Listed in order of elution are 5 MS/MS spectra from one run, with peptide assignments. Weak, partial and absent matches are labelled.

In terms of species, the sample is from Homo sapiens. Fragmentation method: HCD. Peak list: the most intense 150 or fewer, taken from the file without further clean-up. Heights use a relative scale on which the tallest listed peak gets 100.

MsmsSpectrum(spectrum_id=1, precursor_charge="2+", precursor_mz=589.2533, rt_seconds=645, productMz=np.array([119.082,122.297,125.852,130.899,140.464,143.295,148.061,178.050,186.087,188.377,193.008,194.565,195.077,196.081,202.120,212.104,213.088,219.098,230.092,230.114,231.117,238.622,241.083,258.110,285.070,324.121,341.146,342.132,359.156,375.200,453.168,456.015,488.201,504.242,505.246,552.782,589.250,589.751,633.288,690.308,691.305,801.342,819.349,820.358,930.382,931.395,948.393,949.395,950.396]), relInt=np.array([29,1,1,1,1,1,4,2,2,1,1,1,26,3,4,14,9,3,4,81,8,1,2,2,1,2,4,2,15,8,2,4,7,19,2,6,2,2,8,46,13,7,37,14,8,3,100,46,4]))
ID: TQEEGEERAE, 99%
Peak annotations: 948.393 [y8]; 230.114 [b2]; 949.395 [y8+i]; 690.308 [y6]; 819.349 [y7]; 504.242 [y4]; 359.156 [b3]; 212.104 [b2-H2O]; 820.358 [y7+i]; 691.305 [y6+i]; 213.088 [b2-NH3]; 231.117 [b2+i]; 375.200 [y3]; 930.382 [y8-H2O]; 633.288 [y5]; 801.342 [y7-H2O]; 488.201 [b4]; 950.396 [y8+2i]; 148.061 [y1]; 202.120 [a2]; 341.146 [b3-H2O]; 219.098 [y2]; 342.132 [b3-NH3]; 589.751 [prec^2+i]; 589.250 [prec^2]; 505.246 [y4+i]; 258.110 [internal QE]

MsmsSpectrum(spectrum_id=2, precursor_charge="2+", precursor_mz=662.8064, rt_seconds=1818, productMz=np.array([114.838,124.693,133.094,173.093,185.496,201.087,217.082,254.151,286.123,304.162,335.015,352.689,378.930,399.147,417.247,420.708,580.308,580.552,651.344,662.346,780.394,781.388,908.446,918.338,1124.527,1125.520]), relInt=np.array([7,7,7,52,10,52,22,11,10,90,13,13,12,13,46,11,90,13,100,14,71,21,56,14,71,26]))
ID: AESEQEAYLRE, 99%
Peak annotations: 651.344 [y5]; 304.162 [y2]; 580.308 [y4]; 780.394 [y6]; 1124.527 [y9]; 908.446 [y7]; 173.093 [a2]; 201.087 [b2]; 417.247 [y3]; 217.082 [internal ES]; 399.147 [b4-H2O]

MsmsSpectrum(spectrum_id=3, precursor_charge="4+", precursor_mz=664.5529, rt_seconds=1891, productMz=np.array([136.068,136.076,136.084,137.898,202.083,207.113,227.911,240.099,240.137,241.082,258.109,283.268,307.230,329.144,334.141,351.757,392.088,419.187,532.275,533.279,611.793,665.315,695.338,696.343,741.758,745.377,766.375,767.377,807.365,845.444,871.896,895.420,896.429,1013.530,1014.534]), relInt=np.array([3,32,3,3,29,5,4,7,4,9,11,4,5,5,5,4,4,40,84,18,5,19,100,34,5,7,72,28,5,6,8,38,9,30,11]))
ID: QKTQEEGEERAESEQEAYLRED selected as M+1, 60%; else another sequence or form, 40%
Peak annotations: 695.338 [y5]; 532.275 [y4]; 766.375 [y6]; 419.187 [y3]; 895.420 [y7]; 696.343 [y5+i]; 136.076 [Imm-Y]; 767.377 [y6+i]; 533.279 [y4+i]; 258.109 [internal QE]; 896.429 [y7+i]; 240.099 [internal QE-H2O]; 807.365 [b14-H2O^2]; 329.144 [internal QEA]; 240.137 [b2-NH3]

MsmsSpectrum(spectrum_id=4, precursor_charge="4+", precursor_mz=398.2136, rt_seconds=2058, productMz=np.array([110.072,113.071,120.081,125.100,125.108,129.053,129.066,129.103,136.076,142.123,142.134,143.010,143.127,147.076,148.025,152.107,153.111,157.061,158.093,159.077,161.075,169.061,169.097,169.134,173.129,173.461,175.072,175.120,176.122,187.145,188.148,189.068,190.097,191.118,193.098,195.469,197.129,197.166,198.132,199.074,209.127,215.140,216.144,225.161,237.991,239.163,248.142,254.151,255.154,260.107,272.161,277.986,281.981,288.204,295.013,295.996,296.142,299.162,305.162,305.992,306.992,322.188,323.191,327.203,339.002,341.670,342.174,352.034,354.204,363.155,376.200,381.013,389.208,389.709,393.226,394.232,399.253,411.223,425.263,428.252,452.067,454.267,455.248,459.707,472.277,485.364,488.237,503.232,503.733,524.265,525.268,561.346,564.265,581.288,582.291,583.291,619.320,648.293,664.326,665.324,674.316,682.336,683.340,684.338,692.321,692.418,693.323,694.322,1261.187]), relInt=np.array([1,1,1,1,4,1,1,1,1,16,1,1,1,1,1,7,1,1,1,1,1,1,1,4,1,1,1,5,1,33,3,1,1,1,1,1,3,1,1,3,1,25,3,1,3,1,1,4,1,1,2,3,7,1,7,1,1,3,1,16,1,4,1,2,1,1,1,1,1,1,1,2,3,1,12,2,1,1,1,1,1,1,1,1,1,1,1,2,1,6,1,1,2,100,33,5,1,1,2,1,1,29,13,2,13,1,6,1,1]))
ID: [Carbamyl]-IPELNGKLTGMAFR, 90%
Peak annotations: 581.288 [y5]; 187.145 [internal LT-CO]; 582.291 [y5+i]; 682.336 [y6]; 215.140 [internal LT]; 683.340 [y6+i]; 393.226 [y3]; 524.265 [y4]; 583.291 [y5+2i]; 175.120 [y1]; 322.188 [y2]; 254.151 [b2]; 188.148 [internal LT-CO+i]; 216.144 [internal LT+i]; 389.208 [y7-H2O^2]; 197.129 [internal LT-H2O]; 394.232 [y3+i]; 684.338 [y6+2i]; 664.326 [y6-H2O]; 272.161 [internal LTG]; 564.265 [y5-NH3]; 389.709 [y7-H2O^2+i]; 376.200 [y3-NH3]; 525.268 [y4+i]; 129.103 [a1]; 305.162 [y2-NH3]; 665.324 [y6-H2O+i]; 260.107 [internal GMA]; 159.077 [internal TG]; 120.081 [Imm-F]; 341.670 [y6^2]; 323.191 [y2+i]; 158.093 [y1-NH3]; 255.154 [b2+i]; 342.174 [y6^2+i]; 161.075 [internal GM-CO]; 176.122 [y1+i]; 189.068 [internal GM]; 198.132 [internal LT-H2O+i]

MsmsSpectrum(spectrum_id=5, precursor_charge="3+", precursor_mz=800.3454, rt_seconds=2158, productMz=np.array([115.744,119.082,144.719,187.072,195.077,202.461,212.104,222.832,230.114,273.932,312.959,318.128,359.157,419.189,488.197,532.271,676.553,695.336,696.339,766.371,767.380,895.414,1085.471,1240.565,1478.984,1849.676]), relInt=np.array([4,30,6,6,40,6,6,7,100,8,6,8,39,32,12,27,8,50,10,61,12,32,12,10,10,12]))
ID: TQEEGEERAESEQ[Deamidated]EAYLRED, 85%; else another sequence or form, 15%
Peak annotations: 230.114 [b2]; 766.371 [y6]; 695.336 [y5]; 359.157 [b3]; 895.414 [y7]; 419.189 [y3]; 532.271 [y4]; 488.197 [b4]; 767.380 [y6+i]; 1085.471 [y18^2]; 696.339 [y5+i]; 187.072 [internal EG]; 212.104 [b2-H2O]